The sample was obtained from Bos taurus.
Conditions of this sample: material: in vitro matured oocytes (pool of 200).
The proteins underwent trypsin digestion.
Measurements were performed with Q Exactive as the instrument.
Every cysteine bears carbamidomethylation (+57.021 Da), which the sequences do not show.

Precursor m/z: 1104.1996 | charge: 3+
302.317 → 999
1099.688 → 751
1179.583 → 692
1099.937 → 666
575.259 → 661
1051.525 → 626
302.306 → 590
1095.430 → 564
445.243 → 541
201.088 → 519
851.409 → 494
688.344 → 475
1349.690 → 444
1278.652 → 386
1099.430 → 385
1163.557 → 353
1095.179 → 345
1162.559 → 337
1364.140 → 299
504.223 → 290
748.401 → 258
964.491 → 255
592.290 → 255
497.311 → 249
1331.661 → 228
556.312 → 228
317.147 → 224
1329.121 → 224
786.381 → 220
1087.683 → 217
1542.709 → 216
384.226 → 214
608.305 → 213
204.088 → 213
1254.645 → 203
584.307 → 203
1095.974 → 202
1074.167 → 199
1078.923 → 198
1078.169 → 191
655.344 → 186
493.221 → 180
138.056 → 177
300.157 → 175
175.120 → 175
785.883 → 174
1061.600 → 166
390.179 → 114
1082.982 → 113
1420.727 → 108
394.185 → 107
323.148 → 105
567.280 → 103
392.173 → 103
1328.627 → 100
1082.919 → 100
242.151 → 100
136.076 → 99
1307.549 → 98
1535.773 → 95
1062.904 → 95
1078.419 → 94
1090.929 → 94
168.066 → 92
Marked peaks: [(1179.583, "y10"), (575.259, "y5"), (1051.525, "y9"), (201.088, "b2"), (851.409, "y7"), (688.344, "y6"), (1349.690, "y12"), (1278.652, "y11"), (1163.557, "y10-NH3 13C"), (1162.559, "y10-NH3"), (1364.140, "y27^2+"), (504.223, "y4"), (964.491, "y8"), (1331.661, "b13"), (556.312, "a6"), (1329.121, "y26^2+ 13C"), (384.226, "int(VNGL)"), (584.307, "b6"), (655.344, "b7"), (300.157, "b3"), (390.179, "y3"), (1420.727, "y13"), (394.185, "int(ANHA)"), (323.148, "int(ANH)"), (567.280, "b6-NH3"), (1328.627, "y26^2+"), (242.151, "int(GLA)"), (136.076, "imm Y")]
Best match: AEVNGLAAQGKYEGSGEDGGAAVQSLYIANHAY - very high
Modifications: none; Intensity explained: 46%; Bonds covered: 16 of 32; Protein's organism: Bos taurus; Neutral mass: 3309.577 Da